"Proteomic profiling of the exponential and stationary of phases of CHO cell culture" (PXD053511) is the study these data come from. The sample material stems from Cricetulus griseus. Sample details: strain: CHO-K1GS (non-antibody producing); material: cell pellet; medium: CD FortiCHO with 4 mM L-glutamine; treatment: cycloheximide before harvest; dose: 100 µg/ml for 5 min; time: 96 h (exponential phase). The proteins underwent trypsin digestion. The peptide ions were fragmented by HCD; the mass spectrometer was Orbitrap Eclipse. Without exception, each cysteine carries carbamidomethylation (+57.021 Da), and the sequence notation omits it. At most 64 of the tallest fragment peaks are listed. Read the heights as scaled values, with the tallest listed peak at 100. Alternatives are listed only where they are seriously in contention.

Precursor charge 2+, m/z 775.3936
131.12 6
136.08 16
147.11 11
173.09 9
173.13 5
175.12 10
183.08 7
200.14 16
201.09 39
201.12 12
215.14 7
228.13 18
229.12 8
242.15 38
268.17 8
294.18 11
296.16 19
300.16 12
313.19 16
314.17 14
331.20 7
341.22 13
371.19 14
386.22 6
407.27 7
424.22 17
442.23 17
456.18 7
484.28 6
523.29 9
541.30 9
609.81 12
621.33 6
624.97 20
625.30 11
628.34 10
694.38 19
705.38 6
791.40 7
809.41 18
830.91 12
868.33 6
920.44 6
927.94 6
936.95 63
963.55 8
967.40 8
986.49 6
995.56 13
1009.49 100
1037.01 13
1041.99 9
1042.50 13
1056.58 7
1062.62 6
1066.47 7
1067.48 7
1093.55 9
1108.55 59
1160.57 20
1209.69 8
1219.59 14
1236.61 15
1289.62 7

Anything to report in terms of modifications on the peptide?
None to report.

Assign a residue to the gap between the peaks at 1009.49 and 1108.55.
The distance between the peaks is 99.06, which fits the residue mass of valine (V), 99.07.

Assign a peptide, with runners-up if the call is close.
EALQVAEDGTELFK, 99%

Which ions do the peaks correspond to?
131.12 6 ?
136.08 16 ?
147.11 11 y(1)
173.09 9 a(2)
173.13 5 ?
175.12 10 ?
183.08 7 b(2)-H2O
200.14 16 ?
201.09 39 b(2)
201.12 12 ?
215.14 7 ?
228.13 18 ?
229.12 8 ?
242.15 38 internal LQ
268.17 8 ?
294.18 11 y(2)
296.16 19 b(3)-H2O
300.16 12 internal VAE
313.19 16 internal ALQ
314.17 14 b(3)
331.20 7 ?
341.22 13 ?
371.19 14 ?
386.22 6 ?
407.27 7 y(3)
424.22 17 b(4)-H2O
442.23 17 b(4)
456.18 7 ?
484.28 6 ?
523.29 9 b(5)-H2O
541.30 9 b(5)
609.81 12 y(11)-H2O^2
621.33 6 ?
624.97 20 ?
625.30 11 ?
628.34 10 ?
694.38 19 y(6)
705.38 6 ?
791.40 7 y(7)-H2O
809.41 18 y(7)
830.91 12 ?
868.33 6 ?
920.44 6 y(8)-H2O
927.94 6 ?
936.95 63 ?
963.55 8 ?
967.40 8 ?
986.49 6 ?
995.56 13 ?
1009.49 100 y(9)
1037.01 13 ?
1041.99 9 ?
1042.50 13 ?
1056.58 7 ?
1062.62 6 ?
1066.47 7 ?
1067.48 7 ?
1093.55 9 ?
1108.55 59 y(10)
1160.57 20 ?
1209.69 8 ?
1219.59 14 y(11)-NH3
1236.61 15 y(11)
1289.62 7 ?
Likely interfering peptide: NILFVITKPDVYK/2 at m/z 775.45, with 228.13 b(2) | 341.22 b(3) | 621.33 y(5) | 963.55 y(8) | 1062.62 y(9) | 1209.69 y(10)